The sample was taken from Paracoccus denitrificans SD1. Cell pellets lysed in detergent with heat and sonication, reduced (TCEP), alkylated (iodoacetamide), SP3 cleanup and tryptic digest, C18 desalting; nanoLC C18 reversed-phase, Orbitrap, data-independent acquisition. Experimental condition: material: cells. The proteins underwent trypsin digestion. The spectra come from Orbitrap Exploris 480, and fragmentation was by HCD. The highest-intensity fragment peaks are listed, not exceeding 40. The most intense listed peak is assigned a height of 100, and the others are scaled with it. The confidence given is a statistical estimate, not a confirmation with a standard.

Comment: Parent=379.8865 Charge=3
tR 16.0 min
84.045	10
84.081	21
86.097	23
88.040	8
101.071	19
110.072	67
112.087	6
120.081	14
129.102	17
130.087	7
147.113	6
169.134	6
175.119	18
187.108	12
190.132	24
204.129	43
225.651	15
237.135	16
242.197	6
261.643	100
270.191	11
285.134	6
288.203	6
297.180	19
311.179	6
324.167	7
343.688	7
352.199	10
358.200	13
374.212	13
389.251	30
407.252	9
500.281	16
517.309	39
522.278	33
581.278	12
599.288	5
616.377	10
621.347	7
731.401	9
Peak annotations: 261.643 (b4++) | 110.072 (imm H) | 204.129 (b3++) | 517.309 (y4) | 522.278 (b4) | 389.251 (y3) | 86.097 (imm L/I) | 101.071 (imm Q) | 175.119 (y1) | 500.281 (y4-NH3) | 374.212 (precursor-NH3+++) | 270.191 (b2) | 84.045 (imm Q-NH3) | 616.377 (y5) | 731.401 (y6) | 407.252 (b3) | 88.040 (imm D) | 621.347 (b5) | 311.179 (b5++) | 288.203 (y2) | 242.197 (a2) | 112.087 (imm R-NH3)
Proposed peptide: RIHDVQTLR [firm, 99%]
Modified residues: none
Molecular formula: C48H84N18O14
Precursor error: -3.3 ppm
Explained intensity: 69%
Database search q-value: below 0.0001
Source protein: Aminopeptidase N (Pden_4053, A1B9C5)
Location: 330-338
Species: Paracoccus denitrificans
Precursor neutral mass: 1136.638 Da
Residues the ladder does not order: R1-I2